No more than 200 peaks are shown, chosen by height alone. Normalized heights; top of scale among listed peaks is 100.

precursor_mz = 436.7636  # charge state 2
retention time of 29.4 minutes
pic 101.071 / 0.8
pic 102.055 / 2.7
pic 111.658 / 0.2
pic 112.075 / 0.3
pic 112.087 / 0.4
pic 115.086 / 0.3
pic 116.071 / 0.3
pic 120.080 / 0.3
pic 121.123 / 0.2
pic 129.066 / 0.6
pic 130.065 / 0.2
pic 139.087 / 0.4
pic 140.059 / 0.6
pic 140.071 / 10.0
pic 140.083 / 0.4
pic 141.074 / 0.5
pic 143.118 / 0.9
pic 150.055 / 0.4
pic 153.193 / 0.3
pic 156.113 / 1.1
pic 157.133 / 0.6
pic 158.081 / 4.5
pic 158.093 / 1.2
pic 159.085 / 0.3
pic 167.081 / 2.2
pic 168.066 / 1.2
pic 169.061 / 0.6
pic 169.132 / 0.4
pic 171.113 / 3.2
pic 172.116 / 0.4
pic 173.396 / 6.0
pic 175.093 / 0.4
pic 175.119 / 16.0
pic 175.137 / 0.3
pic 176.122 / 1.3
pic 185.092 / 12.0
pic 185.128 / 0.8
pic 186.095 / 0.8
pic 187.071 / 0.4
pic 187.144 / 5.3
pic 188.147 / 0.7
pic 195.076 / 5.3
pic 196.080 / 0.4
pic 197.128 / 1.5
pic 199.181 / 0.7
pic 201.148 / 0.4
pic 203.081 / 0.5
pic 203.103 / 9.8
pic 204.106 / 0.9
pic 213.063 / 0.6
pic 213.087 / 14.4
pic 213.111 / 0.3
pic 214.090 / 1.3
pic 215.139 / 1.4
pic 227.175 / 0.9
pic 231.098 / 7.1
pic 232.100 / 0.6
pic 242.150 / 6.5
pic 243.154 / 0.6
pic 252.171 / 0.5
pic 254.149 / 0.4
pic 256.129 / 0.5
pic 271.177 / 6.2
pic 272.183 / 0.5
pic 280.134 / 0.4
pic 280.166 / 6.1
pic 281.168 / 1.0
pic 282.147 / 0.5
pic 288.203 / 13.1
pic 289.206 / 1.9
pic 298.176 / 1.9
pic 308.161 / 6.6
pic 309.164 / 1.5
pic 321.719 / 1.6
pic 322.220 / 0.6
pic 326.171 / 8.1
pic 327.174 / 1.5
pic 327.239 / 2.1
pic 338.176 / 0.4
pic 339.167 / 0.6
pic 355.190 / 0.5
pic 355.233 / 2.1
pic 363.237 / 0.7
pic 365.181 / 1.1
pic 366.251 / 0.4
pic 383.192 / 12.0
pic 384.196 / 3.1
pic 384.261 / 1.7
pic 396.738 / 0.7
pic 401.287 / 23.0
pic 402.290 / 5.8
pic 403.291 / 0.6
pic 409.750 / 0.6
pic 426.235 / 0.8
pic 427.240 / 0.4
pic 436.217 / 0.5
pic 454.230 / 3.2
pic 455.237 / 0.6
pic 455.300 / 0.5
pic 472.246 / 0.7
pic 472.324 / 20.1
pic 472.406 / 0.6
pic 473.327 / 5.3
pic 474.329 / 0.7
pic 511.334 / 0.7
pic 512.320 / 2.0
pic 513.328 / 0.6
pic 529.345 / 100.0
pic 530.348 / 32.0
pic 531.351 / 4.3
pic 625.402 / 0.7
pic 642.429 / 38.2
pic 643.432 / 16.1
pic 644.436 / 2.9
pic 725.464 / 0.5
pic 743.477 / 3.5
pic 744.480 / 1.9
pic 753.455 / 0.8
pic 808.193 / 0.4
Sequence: ETLGAILR, 0.99
Elemental formula: C38H69N11O12
Precursor error: -0.1 ppm
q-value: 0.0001
From protein: Acetyl-coenzyme A synthetase (acsA3, A0A0D8FSF9)
Location: 206-213
Taxon: Ferrimicrobium acidiphilum
Observed mass: 871.513 Da
Order not fixed by the main ion series: none
Ions assigned: 101.071 = int(GA-CO), 102.055 = a1, 112.087 = immonium R-NH3, 129.066 = int(GA), 143.118 = int(LG-CO), 157.133 = int(AI-CO), 158.093 = y1-NH3, 171.113 = int(LG), 172.116 = int(LG) isotope, 175.119 = y1, 176.122 = y1 isotope, 185.128 = int(AI), 187.144 = int(TL-CO), 188.147 = int(TL-CO) isotope, 197.128 = int(TL-H2O), 199.181 = int(IL-CO), 203.103 = a2, 204.106 = a2 isotope, 213.087 = b2-H2O, 214.090 = b2-H2O isotope, 215.139 = int(TL), 227.175 = int(IL), 231.098 = b2, 232.100 = b2 isotope, 242.150 = int(LGA), 243.154 = int(LGA) isotope, 271.177 = y2-NH3, 272.183 = y2-NH3 isotope, 288.203 = y2, 289.206 = y2 isotope, 321.719 = y6 2+, 322.220 = y6 2+ isotope, 326.171 = b3-H2O, 327.174 = b3-H2O isotope, 355.233 = int(LGAI), 363.237 = y7-H2O 2+, 383.192 = b4-H2O, 384.196 = b4-H2O isotope, 384.261 = y3-NH3, 401.287 = y3, 402.290 = y3 isotope, 403.291 = y3 2nd isotope, 454.230 = b5-H2O, 455.237 = b5-H2O isotope, 455.300 = y4-NH3, 472.324 = y4, 473.327 = y4 isotope, 474.329 = y4 2nd isotope, 512.320 = y5-NH3, 513.328 = y5-NH3 isotope, 529.345 = y5, 530.348 = y5 isotope, 531.351 = y5 2nd isotope, 625.402 = y6-NH3, 642.429 = y6, 643.432 = y6 isotope, 644.436 = y6 2nd isotope, 725.464 = y7-H2O, 743.477 = y7, 744.480 = y7 isotope

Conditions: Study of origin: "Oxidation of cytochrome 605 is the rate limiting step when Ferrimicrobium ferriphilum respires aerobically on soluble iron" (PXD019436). Biological source: Ferrimicrobium acidiphilum DSM 19497. Conditions of this sample: run type: fraction series; strain: DSM 19497; material: cells; fraction: basic reverse phase fraction 08. Proteolytic enzyme: trypsin. Mass spectrometer Orbitrap Fusion, fragmentation HCD.